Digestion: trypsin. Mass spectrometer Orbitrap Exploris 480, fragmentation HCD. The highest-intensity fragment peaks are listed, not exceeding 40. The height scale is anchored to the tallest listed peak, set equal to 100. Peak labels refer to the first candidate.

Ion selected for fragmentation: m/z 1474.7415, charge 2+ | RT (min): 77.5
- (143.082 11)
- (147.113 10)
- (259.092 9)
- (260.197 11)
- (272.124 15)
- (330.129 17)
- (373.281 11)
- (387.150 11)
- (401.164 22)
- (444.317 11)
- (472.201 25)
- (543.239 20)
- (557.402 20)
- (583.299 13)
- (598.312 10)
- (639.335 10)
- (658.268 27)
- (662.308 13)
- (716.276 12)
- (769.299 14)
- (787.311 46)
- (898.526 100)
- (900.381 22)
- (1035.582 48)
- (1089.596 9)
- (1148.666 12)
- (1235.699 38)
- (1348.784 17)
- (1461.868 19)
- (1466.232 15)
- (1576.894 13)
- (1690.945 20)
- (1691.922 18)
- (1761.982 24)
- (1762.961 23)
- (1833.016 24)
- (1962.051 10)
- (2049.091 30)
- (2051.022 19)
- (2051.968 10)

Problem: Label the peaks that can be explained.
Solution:
- 143.082: b2
- 147.113: y1
- 259.092: int(EE)
- 260.197: y2
- 272.124: b3
- 330.129: int(AEE)
- 373.281: y3
- 387.150: int(EAAD)
- 401.164: b4
- 444.317: y4
- 472.201: b5
- 543.239: b6
- 557.402: y5
- 639.335: int(PEDLAL)
- 658.268: b7
- 769.299: b8-H2O
- 787.311: b8
- 898.526: y8
- 1035.582: y9
- 1148.666: y10
- 1235.699: y11
- 1348.784: y12
- 1461.868: y13
- 1466.232: parent-NH3²⁺
- 1576.894: y14
- 1690.945: y15
- 1761.982: y16
- 1833.016: y17
- 1962.051: y18
- 2049.091: y19

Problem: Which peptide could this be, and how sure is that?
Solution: AAEEAADEISEAANDLLSLHPEDLALLK
Match probability: 0.99

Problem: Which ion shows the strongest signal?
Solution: The annotation at m/z 898.526 is y8, which stands for the last 8 residues (PEDLALLK), charge 1+.

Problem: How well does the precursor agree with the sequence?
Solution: The theoretical value, m/z 1474.7404, yields a relative error of +0.8 ppm.

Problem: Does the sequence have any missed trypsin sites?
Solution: None were missed.

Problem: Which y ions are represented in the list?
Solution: y1, y2, y3, y4, y5, y8, y9, y10, y11, y12, y13, y14, y15, y16, y17, y18 and y19.